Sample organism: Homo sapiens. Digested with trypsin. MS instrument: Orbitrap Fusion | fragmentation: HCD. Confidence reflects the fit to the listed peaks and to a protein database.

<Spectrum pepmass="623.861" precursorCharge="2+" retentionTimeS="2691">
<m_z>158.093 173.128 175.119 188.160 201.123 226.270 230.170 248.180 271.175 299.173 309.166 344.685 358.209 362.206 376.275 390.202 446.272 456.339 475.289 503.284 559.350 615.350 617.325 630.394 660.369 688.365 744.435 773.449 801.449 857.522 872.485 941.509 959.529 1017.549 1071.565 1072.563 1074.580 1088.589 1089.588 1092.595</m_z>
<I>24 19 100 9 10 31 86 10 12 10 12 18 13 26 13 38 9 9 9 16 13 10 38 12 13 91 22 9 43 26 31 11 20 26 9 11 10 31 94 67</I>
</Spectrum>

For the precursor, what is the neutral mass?
That works out to 1245.707 Da: (m/z − 1.00728) × 2.

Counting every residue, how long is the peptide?
9 amino acid residues.

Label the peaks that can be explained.
175.119: y_1 +R, 446.272: y_4 +ASL, 630.394: y_6 +AL, 744.435: y_7 +N, 857.522: y_8 +L, 390.202: b_1 +[TMT6plex]-C[Carbamidomethyl], 503.284: b_2 +L, 617.325: b_3 +N, 688.365: b_4 +A, 801.449: b_5 +L, 872.485: b_6 +A, 158.093: y_1-NH3, 271.175: y_2-NH3, 358.209: y_3-NH3, 941.509: b_7-H2O, 362.206: a_1, 475.289: a_2, 660.369: a_4, 773.449: a_5, 615.350: precursor-NH3 2+, 173.128: internal-SL-CO, 201.123: internal-SL, 299.173: internal-LNA, 230.170: cleaved tag

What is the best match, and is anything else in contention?
[TMT6plex]-C[Carbamidomethyl]LNALASLR
Confidence: 99%

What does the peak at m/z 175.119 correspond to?
The peak at m/z 175.119 is assigned to y_1, which represents the last residue (R), charge 1+.